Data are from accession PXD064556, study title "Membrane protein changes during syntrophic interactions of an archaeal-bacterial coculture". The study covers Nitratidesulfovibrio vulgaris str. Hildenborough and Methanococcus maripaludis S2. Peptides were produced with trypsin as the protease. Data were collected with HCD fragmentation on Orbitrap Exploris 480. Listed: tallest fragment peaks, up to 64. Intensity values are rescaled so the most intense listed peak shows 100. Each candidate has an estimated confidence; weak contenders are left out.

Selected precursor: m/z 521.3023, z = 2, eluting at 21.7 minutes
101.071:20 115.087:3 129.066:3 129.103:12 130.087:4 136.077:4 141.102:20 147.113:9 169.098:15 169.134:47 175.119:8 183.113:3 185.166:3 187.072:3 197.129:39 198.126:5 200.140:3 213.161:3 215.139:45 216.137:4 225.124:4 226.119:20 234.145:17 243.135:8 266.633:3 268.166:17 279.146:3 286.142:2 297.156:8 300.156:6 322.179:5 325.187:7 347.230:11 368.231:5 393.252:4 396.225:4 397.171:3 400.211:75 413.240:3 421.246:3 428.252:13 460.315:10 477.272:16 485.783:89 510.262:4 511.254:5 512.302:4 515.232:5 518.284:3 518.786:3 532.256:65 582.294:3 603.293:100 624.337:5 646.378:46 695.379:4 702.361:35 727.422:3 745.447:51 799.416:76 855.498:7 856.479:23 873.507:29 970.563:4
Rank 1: APQVGEILSK
Assignment confidence: almost certain
Could also be: none
Modifications: none | Error: +3.3 ppm | Bond coverage: 8 of 9 | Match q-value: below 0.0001 | Source protein: Pyridoxal 5'-phosphate synthase subunit PdxT (pdxT, P0C036) | Location: 130-139 | Taxon: Methanococcus maripaludis | Observed mass: 1040.590 Da | Order not fixed by the main ion series: G5-E6
Marked peaks:
147.113	y1
234.145	y2
347.230	y3
460.315	y4
646.378	y6
745.447	y7
873.507	y8
970.563	y9
485.783	y9++
169.098	b2
297.156	b3
396.225	b4
582.294	b6
695.379	b7
129.103	y1-H2O
130.087	y1-NH3
216.137	y2-H2O
855.498	y8-H2O
856.479	y8-NH3
428.252	y8-H2O++
477.272	y9-NH3++
279.146	b3-H2O
141.102	a2
368.231	a4
512.302	precursor-H2O++
286.142	internal-VGE
300.156	internal-GEI
325.187	internal-PQV
413.240	internal-GEIL
511.254	internal-PQVGE
624.337	internal-PQVGEI
101.071	Imm-Q